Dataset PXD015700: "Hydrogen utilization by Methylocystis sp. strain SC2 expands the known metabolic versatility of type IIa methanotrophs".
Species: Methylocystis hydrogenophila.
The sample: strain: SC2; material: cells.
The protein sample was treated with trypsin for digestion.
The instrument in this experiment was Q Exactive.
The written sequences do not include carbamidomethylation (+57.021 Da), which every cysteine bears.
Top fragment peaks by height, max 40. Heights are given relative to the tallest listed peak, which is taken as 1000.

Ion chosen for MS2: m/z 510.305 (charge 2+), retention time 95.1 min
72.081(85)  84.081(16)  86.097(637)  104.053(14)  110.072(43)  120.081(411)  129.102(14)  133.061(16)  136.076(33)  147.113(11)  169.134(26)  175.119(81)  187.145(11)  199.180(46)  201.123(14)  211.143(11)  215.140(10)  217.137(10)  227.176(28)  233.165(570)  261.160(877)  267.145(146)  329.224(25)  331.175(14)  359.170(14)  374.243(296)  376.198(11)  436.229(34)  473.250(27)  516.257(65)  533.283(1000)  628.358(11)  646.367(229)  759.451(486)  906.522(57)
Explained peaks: y1 at 175.119, y4 at 436.229, y5 at 533.283, y5(2+) at 267.145, y6 at 646.367, y7 at 759.451, y8 at 906.522, b2 at 261.160, b3 at 374.243, y5-NH3 at 516.257, a2 at 233.165, LL-CO internal at 199.180, LP internal at 211.143, LL internal at 227.176, PGGF internal at 359.170, immonium L/I at 86.097, immonium F at 120.081
Hits: {"LFLLPGGFR": "likely, 75%", "LFLIPGGFR": "long shot, 20%"}
The sequence fits with Ile and with Leu.